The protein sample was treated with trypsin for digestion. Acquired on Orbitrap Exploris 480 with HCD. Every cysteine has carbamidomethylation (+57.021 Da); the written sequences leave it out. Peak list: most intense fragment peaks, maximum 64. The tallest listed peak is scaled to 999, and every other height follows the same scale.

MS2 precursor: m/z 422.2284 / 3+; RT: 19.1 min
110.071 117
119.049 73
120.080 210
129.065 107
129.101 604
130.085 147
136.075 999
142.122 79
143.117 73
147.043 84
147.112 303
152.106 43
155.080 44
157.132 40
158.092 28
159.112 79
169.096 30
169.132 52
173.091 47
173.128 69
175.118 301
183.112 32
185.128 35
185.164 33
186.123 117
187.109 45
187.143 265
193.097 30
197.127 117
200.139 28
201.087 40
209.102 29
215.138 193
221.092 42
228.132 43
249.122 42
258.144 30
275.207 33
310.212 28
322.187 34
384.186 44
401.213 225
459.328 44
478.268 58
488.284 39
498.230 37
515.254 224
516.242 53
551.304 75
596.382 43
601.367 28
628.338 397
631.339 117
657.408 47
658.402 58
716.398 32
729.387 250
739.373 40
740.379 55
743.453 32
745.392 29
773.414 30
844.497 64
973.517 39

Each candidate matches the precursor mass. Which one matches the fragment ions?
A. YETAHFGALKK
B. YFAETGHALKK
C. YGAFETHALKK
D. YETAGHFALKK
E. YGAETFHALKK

E, peptide YGAETFHALKK.

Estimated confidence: firm
Assignments: imm. Y 136.075; y_1-H2O 129.101; y_1 147.112; imm. F 120.080; y_1-NH3 130.085; imm. H 110.071; y_10^2 551.304; y_7 844.497; y_8-H2O^2 478.268; y_4 459.328; y_5 596.382; b_2 221.092; int. HAL 322.187; y_2 275.207; y_6 743.453; a_2 193.097